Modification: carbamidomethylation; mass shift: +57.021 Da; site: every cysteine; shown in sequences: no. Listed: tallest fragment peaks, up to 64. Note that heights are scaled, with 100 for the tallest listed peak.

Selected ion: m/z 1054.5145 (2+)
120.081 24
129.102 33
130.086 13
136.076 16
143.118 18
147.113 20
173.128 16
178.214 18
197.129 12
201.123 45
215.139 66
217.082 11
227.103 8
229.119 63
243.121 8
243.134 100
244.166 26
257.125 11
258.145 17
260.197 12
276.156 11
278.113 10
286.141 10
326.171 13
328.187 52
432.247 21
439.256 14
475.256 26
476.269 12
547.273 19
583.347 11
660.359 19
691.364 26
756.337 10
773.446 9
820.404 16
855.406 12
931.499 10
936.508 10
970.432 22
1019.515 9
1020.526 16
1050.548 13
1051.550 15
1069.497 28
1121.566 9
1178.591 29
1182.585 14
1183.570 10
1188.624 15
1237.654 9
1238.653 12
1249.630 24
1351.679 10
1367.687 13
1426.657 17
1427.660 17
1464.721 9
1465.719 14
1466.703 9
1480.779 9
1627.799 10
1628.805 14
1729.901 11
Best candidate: unknown
Measured neutral mass: 2107.014 Da

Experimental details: Biological source: Borreliella burgdorferi. Recorded for this sample: run type: fraction series; strain: B31-5A4; extract: total proteome, high pH reversed-phase fractionation; fraction: fraction 3.